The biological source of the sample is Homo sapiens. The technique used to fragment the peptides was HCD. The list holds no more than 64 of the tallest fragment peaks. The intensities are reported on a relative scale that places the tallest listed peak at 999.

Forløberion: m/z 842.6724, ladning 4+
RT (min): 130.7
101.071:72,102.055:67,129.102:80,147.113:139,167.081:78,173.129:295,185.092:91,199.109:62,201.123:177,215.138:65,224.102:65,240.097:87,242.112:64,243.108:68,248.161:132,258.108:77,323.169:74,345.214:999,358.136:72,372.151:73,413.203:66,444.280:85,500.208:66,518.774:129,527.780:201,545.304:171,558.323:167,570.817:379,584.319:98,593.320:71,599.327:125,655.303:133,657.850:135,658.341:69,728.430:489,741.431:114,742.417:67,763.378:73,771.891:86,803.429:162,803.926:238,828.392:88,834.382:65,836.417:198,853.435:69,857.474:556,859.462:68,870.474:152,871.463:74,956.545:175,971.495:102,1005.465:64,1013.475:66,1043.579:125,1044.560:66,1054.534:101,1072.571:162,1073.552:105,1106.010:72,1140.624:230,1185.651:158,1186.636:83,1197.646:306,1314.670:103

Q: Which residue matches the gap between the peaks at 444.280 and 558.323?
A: Subtraction gives 114.043, which matches the residue mass of asparagine (N) (114.043).

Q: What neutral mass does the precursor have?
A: 3366.660 Da, obtained as 4 × (m/z − 1.00728).

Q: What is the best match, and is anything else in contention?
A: SLTSRPVETTLENNEGGQEQGPSVEGLNVPTK (prob. 0.99)

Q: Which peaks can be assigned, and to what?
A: 101.071 Imm-Q, 102.055 Imm-E, 129.102 y1-H2O, 147.113 y1, 167.081 internal PS-H2O, 173.129 a2, 185.092 internal PS, 199.109 internal PT, 201.123 b2, 215.138 internal LT, 224.102 internal GPS-H2O, 240.097 internal QE-H2O, 242.112 internal GPS, 243.108 internal GGQ, 248.161 y2, 258.108 internal QE, 345.214 y3, 358.136 internal ENN, 372.151 internal EGGQ, 413.203 internal PSVE, 444.280 y4, 527.780 b10-H2O^2+, 545.304 b5, 558.323 y5, 570.817 y11^2+, 584.319 b11-H2O^2+, 593.320 b11^2+, 599.327 y12^2+, 657.850 b12^2+, 728.430 y7, 741.431 b7, 763.378 b14-NH3^2+, 771.891 b14^2+, 836.417 b15^2+, 853.435 b8-NH3, 857.474 y8, 870.474 b8, 956.545 y9, 1013.475 b19-NH3^2+, 1043.579 y10, 1072.571 b10, 1106.010 b21-NH3^2+, 1140.624 y11, 1185.651 b11, 1197.646 y12, 1314.670 b12

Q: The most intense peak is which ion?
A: The peak at m/z 345.214 is the ion y3, which here means the last 3 residues (PTK), charge 1+.

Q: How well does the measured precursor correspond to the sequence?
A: The m/z calculates to 842.6708, so the error is +2.0 ppm.

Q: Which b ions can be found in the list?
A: b2, b5, b7, b8, b10, b11, b12, b14 and b15.

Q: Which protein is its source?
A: ADP-ribosylation factor GTPase-activating protein 3 (ARFGAP3, Q9NP61), residues 174 to 205.